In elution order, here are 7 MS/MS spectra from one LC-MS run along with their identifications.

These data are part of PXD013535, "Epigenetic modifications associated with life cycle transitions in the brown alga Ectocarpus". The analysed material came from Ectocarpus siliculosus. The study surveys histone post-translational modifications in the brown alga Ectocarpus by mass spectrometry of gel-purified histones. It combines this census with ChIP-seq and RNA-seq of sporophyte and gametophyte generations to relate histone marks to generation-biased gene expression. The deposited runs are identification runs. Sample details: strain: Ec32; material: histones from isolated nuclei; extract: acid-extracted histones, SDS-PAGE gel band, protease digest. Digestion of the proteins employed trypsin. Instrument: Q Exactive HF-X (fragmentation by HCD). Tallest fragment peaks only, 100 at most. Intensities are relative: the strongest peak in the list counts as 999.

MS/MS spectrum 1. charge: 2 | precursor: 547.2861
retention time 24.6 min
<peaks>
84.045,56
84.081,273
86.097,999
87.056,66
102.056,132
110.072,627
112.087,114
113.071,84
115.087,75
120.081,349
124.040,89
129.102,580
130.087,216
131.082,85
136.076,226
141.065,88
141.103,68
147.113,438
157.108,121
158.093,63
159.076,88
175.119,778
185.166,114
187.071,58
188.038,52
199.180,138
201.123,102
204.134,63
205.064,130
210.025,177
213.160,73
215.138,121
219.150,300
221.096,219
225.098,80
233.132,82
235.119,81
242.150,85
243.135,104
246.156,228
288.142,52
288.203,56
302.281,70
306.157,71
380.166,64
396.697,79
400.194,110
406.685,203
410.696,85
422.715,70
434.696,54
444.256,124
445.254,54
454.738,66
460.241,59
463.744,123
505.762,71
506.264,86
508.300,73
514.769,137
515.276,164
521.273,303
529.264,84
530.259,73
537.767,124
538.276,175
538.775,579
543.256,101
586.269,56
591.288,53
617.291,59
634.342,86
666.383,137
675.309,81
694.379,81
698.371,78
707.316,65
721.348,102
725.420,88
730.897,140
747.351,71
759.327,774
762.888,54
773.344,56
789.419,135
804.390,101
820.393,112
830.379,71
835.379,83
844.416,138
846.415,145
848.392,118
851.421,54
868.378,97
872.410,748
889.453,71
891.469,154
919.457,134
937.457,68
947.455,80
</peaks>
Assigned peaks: 175.12 -> y1+ +R; 508.30 -> y4+ +PHV; 694.38 -> y5+ +W; 937.46 -> y7+ +NE; 400.19 -> b3+ +RNE; 586.27 -> b4+ +W; 820.39 -> b6+ +PH; 410.70 -> b6++; 919.46 -> b7+ +V; 157.11 -> y1-H2O+; 158.09 -> y1-NH3+; 538.28 -> prec-H2O++; 538.78 -> prec-NH3++; 84.05 -> imm. E-H2O; 87.06 -> imm. N; 102.06 -> imm. E; 110.07 -> imm. H; 112.09 -> imm. R-NH3
Interpretation: RNEWPHVR (confidence 95%)
Precursor error: -0.1 ppm
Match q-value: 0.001
Order taken from the database: N2-E3, P5-H6

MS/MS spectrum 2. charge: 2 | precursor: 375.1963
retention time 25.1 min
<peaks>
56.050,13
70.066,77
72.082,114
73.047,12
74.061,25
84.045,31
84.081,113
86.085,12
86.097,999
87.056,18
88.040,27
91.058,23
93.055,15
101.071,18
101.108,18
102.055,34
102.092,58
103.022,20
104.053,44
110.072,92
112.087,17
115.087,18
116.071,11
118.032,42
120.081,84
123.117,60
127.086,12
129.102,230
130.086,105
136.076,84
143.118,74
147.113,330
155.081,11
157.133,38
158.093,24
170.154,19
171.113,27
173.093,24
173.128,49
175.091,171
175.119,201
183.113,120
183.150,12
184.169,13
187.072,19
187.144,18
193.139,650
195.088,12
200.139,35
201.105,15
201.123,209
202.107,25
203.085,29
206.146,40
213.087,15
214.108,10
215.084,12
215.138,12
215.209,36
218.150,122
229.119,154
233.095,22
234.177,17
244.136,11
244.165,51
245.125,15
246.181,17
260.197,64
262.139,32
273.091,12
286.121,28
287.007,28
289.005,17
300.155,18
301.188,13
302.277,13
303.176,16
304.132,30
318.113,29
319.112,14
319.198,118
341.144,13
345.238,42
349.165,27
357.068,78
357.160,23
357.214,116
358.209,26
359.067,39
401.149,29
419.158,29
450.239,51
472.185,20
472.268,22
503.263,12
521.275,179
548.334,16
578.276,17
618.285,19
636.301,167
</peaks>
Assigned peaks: 147.11 -> y1+ +K; 218.15 -> y2+ +A; 319.20 -> y3+ +T; 450.24 -> y4+ +M; 521.28 -> y5+ +A; 636.30 -> y6+ +D; 229.12 -> b2+ +LD; 300.16 -> b3+ +A; 129.10 -> y1-H2O+; 130.09 -> y1-NH3+; 200.14 -> y2-H2O+; 301.19 -> y3-H2O+; 503.26 -> y5-H2O+; 201.12 -> a2+; 286.12 -> internal-AMT-H2O; 304.13 -> internal-AMT; 318.11 -> internal-DAM; 419.16 -> internal-DAMT; 74.06 -> imm. T; 84.08 -> imm. K-NH3; 86.10 -> imm. L/I; 88.04 -> imm. D; 101.11 -> imm. K; 104.05 -> imm. M
Interpretation: LDAMTAK (confidence 99%)
Precursor error: -1.2 ppm
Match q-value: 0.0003
Order taken from the database: none

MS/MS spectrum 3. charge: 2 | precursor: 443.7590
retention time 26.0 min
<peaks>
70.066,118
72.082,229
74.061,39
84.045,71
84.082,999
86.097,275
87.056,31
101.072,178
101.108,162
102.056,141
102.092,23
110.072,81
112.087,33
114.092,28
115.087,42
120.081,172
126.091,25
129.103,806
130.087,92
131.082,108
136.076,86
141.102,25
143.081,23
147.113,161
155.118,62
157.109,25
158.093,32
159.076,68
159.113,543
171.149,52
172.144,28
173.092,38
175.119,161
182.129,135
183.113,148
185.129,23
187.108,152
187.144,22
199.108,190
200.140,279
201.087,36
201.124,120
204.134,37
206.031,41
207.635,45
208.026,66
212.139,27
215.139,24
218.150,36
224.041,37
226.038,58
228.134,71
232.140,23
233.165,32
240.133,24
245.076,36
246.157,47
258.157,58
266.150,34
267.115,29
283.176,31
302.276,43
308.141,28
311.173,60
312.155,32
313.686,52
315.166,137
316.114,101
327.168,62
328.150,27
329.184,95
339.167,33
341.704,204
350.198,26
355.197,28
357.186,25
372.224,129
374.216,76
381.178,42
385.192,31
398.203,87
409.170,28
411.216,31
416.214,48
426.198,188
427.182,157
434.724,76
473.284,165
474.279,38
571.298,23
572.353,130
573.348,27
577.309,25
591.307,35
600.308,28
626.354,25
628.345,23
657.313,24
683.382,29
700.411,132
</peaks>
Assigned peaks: 175.12 -> y1+ +R; 246.16 -> y2+ +A; 374.22 -> y3+ +Q; 473.28 -> y4+ +V; 572.35 -> y5+ +V; 700.41 -> y6+ +Q; 187.11 -> b2+ +SV; 315.17 -> b3+ +Q; 157.11 -> y1-H2O+; 158.09 -> y1-NH3+; 357.19 -> y3-NH3+; 683.38 -> y6-NH3+; 159.11 -> a2+; 72.08 -> imm. V; 84.05 -> imm. Q-NH3; 101.07 -> imm. Q; 112.09 -> imm. R-NH3
Interpretation: SVQVVQAR (confidence 99%)
Precursor error: +0.3 ppm
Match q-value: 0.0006
Order taken from the database: S1-V2

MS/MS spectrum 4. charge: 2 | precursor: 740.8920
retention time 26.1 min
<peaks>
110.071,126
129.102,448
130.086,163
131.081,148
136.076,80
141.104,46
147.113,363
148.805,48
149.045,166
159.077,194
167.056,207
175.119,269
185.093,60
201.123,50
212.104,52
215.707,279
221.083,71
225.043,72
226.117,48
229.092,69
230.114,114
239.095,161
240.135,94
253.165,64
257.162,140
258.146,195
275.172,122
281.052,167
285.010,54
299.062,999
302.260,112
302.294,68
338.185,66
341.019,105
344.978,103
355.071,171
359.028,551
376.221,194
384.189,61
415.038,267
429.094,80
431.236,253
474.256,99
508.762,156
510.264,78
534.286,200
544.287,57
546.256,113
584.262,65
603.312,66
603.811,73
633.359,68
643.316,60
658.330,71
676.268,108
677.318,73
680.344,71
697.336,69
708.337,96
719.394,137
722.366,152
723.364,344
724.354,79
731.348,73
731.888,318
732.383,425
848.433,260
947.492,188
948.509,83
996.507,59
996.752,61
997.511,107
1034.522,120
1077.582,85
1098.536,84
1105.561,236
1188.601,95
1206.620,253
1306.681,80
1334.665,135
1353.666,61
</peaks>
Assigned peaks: 147.11 -> y1+ +K; 275.17 -> y2+ +Q; 376.22 -> y3+ +T; 534.29 -> y5+ +SA; 633.36 -> y6+ +V; 996.51 -> y9+ +YAE; 719.39 -> b6+; 848.43 -> b7+ +E; 947.49 -> b8+ +V; 474.26 -> b8++; 1034.52 -> b9+ +S; 1105.56 -> b10+ +A; 1206.62 -> b11+ +T; 603.81 -> b11++; 1334.67 -> b12+ +Q; 129.10 -> y1-H2O+; 130.09 -> y1-NH3+; 257.16 -> y2-H2O+; 258.15 -> y2-NH3+; 253.17 -> b2-NH3+; 508.76 -> b9-H2O++; 544.29 -> b10-H2O++; 1188.60 -> b11-H2O+; 1306.68 -> a12+; 731.89 -> prec-H2O++; 732.38 -> prec-NH3++; 136.08 -> imm. Y
Interpretation: IRQSYAEVSATQK (confidence 99%)
Precursor error: +0.9 ppm
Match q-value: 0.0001
Order taken from the database: I1-S4, Y5-A6

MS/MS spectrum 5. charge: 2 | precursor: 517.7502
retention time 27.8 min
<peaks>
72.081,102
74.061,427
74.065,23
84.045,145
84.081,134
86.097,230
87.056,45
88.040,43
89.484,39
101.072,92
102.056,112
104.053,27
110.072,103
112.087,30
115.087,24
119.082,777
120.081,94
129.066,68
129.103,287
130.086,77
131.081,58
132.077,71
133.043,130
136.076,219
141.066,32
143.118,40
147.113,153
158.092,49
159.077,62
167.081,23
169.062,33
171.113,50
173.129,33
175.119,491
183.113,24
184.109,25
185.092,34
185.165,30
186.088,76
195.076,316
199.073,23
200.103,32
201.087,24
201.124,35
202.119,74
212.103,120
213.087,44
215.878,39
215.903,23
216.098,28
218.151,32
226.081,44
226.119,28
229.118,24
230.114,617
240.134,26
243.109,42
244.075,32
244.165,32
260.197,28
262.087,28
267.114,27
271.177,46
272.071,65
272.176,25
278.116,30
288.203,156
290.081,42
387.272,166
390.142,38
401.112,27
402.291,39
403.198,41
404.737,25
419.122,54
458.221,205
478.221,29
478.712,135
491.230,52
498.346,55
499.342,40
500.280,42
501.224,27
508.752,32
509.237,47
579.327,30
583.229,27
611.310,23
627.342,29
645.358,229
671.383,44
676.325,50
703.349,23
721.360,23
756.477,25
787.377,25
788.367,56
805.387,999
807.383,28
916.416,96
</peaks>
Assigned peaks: 175.12 -> y1+ +R; 288.20 -> y2+ +L; 387.27 -> y3+ +V; 645.36 -> y5+ +EE; 805.39 -> y6+ +C[Carbamidomethyl]; 403.20 -> y6++; 230.11 -> b2+ +TQ; 390.14 -> b3+ +C[Carbamidomethyl]; 158.09 -> y1-NH3+; 271.18 -> y2-NH3+; 627.34 -> y5-H2O+; 787.38 -> y6-H2O+; 788.37 -> y6-NH3+; 916.42 -> y7-NH3+; 458.22 -> y7-H2O++; 212.10 -> b2-H2O+; 213.09 -> b2-NH3+; 74.06 -> a1+; 202.12 -> a2+; 509.24 -> prec-NH3++; 201.12 -> internal-EV-CO; 229.12 -> internal-EV; 262.09 -> internal-C[Carbamidomethyl]E-CO; 272.07 -> internal-C[Carbamidomethyl]E-H2O; 290.08 -> internal-C[Carbamidomethyl]E; 401.11 -> internal-C[Carbamidomethyl]EE-H2O; 419.12 -> internal-C[Carbamidomethyl]EE; 72.08 -> imm. V; 84.05 -> imm. E-H2O; 86.10 -> imm. L/I; 101.07 -> imm. Q; 102.06 -> imm. E; 112.09 -> imm. R-NH3; 133.04 -> imm. C(cam)
Interpretation: TQC[Carbamidomethyl]EEVLR (confidence 98%)
Precursor error: -0.4 ppm
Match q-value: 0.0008
Order taken from the database: T1-Q2

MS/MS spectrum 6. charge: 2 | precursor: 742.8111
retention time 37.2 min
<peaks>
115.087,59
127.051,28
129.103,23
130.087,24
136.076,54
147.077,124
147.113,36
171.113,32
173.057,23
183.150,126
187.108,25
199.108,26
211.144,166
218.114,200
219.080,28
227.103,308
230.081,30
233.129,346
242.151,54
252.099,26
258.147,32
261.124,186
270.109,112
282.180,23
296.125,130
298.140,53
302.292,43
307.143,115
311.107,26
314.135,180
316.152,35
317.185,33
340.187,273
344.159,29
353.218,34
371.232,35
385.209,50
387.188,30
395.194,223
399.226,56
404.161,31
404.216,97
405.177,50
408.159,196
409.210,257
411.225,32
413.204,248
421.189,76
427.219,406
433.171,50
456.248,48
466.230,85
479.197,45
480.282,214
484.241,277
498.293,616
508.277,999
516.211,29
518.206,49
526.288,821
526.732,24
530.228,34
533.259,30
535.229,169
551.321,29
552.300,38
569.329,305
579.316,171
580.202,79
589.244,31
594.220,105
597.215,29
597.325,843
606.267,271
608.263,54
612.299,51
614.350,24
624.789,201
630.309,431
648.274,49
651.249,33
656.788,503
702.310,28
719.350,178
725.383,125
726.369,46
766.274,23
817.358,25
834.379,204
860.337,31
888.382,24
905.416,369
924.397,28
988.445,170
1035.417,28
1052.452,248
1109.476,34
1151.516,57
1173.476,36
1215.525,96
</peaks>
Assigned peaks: 147.11 -> y1+ +K; 307.14 -> y2+ +C[Carbamidomethyl]; 421.19 -> y3+ +N; 535.23 -> y4+ +N; 606.27 -> y5+ +A; 719.35 -> y6+ +I; 834.38 -> y7+ +D; 905.42 -> y8+ +A; 1052.45 -> y9+ +M[Oxidation]; 526.73 -> y9++; 1215.53 -> y10+ +Y; 608.26 -> y10++; 656.79 -> y11++ +P; 173.06 -> b2+ +GD; 270.11 -> b3+ +P; 433.17 -> b4+ +Y; 580.20 -> b5+ +M[Oxidation]; 651.25 -> b6+ +A; 766.27 -> b7+ +D; 129.10 -> y1-H2O+; 130.09 -> y1-NH3+; 404.16 -> y3-NH3+; 518.21 -> y4-NH3+; 589.24 -> y5-NH3+; 817.36 -> y7-NH3+; 888.38 -> y8-NH3+; 1035.42 -> y9-NH3+; 1151.52 -> y10-CH4SO+; 624.79 -> y11-CH4SO++; 648.27 -> y11-NH3++; 252.10 -> b3-H2O+; 516.21 -> b5-CH4SO+; 405.18 -> a4+; 408.16 -> internal-PYM[Oxidation]; 479.20 -> internal-PYM[Oxidation]A; 594.22 -> internal-PYM[Oxidation]AD; 136.08 -> imm. Y
Interpretation: GDPYM[Oxidation]ADIANNC[Carbamidomethyl]K (confidence 99%)
Precursor error: +0.3 ppm
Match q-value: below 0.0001
Order taken from the database: G1-D2

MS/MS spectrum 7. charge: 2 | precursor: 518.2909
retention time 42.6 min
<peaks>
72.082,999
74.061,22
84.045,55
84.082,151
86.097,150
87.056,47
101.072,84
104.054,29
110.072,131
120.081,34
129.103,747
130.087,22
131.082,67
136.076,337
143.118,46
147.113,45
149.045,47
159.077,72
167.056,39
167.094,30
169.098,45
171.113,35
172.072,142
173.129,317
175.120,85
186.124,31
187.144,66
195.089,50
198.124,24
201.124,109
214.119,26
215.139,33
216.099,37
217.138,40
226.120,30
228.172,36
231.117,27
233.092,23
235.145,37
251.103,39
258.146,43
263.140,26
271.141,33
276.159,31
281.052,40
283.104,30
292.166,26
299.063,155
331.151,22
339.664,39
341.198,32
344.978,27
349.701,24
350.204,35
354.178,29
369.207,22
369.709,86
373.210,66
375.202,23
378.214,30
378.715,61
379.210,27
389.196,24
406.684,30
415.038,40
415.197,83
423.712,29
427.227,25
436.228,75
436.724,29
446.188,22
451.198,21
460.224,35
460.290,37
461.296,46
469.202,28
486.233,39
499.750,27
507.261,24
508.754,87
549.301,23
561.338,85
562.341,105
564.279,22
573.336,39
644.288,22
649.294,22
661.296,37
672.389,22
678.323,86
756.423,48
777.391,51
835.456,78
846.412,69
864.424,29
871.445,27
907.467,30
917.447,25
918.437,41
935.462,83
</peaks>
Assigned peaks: 147.11 -> y1+ +K; 276.16 -> y2+ +E; 373.21 -> y3+ +P; 672.39 -> y6+ +VIS; 835.46 -> y7+ +Y; 201.12 -> b2+ +TV; 129.10 -> y1-H2O+; 130.09 -> y1-NH3+; 258.15 -> y2-H2O+; 74.06 -> a1+; 173.13 -> a2+; 72.08 -> imm. V; 84.05 -> imm. E-H2O; 84.08 -> imm. K-NH3; 86.10 -> imm. L/I; 136.08 -> imm. Y
Interpretation: TVYVISPEK (confidence 95%)
Precursor error: +2.3 ppm
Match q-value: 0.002
Order taken from the database: T1-V2, V4-S6